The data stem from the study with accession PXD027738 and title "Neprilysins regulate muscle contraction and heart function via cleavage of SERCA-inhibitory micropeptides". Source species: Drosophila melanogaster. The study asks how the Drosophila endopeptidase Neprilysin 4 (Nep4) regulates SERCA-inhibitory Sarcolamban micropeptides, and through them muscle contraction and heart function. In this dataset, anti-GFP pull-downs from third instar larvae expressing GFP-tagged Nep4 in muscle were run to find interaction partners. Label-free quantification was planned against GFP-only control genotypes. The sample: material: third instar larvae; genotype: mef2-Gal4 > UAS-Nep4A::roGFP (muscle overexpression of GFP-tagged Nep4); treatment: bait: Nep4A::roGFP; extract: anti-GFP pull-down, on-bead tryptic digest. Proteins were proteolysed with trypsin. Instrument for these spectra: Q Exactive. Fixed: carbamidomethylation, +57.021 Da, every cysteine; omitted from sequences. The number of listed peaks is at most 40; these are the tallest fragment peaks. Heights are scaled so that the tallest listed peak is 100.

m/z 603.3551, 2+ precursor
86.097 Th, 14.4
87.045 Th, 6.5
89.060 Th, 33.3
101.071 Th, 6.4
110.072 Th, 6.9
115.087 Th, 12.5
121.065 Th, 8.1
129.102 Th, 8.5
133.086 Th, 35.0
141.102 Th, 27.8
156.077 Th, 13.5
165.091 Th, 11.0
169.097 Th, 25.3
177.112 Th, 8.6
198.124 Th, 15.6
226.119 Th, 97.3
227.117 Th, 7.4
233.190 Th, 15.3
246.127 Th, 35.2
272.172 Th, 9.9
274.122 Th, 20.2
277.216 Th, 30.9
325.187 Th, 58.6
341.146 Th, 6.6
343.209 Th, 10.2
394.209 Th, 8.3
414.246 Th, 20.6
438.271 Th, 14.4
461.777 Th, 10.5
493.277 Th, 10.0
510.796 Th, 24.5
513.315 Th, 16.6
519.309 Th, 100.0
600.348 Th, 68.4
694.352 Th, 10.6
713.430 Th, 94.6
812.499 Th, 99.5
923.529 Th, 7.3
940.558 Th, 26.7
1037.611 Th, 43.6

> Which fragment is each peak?
86.097: immonium L/I, 101.071: immonium Q, 141.102: a2, 169.097: b2, 198.124: PQ-CO internal, 226.119: PQ internal, 272.172: y2, 325.187: PQV internal, 343.209: y3, 394.209: b4, 414.246: y4, 438.271: PQVI internal, 461.777: y9-H2O^2+, 493.277: b5, 510.796: y10-NH3^2+, 513.315: y5, 519.309: y10^2+, 600.348: y6, 713.430: y7, 812.499: y8, 923.529: y9-NH3, 940.558: y9, 1037.611: y10

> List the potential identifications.
#1 PAPQVISVAAPR (secure)

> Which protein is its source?
LP04239p (Dmel\CG32249, Q8IRB2), residues 79 to 90 (other genes whose proteins hold it: 1).

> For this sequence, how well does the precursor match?
Computed m/z 603.3537, giving +2.4 ppm error.